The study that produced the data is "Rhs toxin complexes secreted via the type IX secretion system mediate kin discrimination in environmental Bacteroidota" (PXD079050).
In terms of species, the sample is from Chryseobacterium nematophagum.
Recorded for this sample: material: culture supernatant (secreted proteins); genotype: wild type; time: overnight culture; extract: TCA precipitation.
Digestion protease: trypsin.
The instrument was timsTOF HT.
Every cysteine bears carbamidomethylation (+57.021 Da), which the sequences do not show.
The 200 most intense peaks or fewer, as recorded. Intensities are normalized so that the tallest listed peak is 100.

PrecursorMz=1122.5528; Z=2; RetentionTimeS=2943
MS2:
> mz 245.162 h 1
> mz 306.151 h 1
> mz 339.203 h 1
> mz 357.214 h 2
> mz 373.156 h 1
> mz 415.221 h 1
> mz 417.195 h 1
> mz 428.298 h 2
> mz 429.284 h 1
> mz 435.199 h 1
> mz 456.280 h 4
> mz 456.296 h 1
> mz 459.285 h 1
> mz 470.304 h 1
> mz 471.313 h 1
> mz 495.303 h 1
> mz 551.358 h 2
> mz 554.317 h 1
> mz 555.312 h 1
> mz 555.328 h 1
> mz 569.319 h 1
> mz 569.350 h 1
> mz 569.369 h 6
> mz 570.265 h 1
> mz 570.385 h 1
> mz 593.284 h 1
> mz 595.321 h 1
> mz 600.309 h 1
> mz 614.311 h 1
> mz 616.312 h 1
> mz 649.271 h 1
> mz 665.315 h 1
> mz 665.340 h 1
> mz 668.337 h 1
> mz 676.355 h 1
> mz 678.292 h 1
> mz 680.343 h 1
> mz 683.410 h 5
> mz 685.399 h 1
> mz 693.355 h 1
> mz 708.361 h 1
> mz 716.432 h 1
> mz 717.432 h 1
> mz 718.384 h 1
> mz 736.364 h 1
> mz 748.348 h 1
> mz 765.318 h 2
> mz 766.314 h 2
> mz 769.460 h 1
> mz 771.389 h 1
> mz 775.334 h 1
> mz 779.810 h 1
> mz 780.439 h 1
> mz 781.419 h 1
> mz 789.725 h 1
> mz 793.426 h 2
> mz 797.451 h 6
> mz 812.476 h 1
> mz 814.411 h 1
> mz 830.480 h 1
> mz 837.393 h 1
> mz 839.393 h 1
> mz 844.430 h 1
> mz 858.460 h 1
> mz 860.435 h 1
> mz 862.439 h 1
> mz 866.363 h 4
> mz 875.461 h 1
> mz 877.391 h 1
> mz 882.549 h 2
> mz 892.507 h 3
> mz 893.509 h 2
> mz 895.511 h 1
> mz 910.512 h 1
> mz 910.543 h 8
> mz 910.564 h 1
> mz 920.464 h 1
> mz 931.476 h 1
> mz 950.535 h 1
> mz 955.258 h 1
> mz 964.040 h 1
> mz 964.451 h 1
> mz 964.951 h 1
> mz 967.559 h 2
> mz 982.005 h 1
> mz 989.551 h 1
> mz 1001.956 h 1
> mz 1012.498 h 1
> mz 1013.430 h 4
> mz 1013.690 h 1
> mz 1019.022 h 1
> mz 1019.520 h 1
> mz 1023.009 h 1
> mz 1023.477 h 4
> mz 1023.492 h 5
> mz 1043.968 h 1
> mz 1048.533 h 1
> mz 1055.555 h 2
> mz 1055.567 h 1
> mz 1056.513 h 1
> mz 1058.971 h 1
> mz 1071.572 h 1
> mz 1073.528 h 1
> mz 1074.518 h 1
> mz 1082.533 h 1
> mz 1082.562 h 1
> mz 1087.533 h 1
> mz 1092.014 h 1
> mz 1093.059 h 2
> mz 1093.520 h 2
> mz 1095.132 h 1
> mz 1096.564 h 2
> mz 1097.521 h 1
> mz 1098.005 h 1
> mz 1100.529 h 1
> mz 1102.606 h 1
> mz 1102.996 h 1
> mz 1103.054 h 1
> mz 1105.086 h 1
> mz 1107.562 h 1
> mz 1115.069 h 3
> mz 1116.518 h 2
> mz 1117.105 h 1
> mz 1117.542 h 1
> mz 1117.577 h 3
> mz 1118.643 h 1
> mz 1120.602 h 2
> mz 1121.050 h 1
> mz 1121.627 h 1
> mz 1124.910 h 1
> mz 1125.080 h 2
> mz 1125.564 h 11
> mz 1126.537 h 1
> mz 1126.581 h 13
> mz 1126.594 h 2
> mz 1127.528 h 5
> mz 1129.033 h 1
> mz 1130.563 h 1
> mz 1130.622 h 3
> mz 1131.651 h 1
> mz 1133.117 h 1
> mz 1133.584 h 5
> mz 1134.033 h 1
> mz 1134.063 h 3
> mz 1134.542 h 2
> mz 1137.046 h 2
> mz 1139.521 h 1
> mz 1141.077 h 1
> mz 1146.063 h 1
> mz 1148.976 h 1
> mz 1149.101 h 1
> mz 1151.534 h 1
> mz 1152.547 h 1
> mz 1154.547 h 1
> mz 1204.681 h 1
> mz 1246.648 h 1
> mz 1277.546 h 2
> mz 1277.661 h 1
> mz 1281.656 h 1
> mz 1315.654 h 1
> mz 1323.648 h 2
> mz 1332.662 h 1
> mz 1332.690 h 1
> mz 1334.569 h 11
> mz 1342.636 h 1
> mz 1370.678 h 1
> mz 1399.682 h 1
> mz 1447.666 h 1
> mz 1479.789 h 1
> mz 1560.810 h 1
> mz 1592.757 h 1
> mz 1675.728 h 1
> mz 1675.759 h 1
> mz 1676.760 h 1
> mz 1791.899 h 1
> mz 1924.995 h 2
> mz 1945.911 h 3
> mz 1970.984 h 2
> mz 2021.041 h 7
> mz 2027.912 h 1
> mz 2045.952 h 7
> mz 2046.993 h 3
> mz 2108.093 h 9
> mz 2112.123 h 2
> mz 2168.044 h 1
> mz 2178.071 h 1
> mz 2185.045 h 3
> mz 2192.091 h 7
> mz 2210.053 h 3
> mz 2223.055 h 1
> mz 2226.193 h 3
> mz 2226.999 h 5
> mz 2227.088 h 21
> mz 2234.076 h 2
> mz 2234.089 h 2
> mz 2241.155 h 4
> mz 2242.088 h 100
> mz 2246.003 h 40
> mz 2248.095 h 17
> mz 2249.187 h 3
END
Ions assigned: b4-18 = 339.203, b4 = 357.214, y3-18 = 417.195, y3 = 435.199, b5 = 456.280, b6-18 = 551.358, b6 = 569.369, y5 = 678.292, b7 = 683.410, y6 = 765.318, a8 = 769.460, b8-17 = 780.439, b8 = 797.451, y7 = 866.363, b9-18 = 892.507, b9-18 13C = 893.509, b9 = 910.543, b10-17 = 950.535, y17-17(2+) = 964.451, y17-17(2+) 13C = 964.951, b10 = 967.559, y8 = 1013.430, y18(2+) = 1023.477, b11 = 1130.622, y10 = 1277.546, y11 = 1334.569, y12 = 1447.666, b14 = 1479.789, y14 = 1675.728, b17-18 = 1791.899, y18-18 = 2027.912, y18 = 2045.952
Peptide candidates:
* VVTGVINNIGYTFTSDQEMR, near certain, 99%
Modifications: none | Elemental formula: C97H154N26O33S | Monoisotopic mass: 2243.0892 Da | Mass error: +0.8 ppm | Intensity explained: 18% | Backbone bonds with an ion: 14 of 19 | From protein: F5/8 type C domain-containing protein (D1632_13725, A0A3M7L7B7) | Protein positions: 2053-2072 | Species: Chryseobacterium nematophagum | Neutral mass: 2243.091 Da | Stretches of unproven order: T3-G4, D16-Q17, E18-R20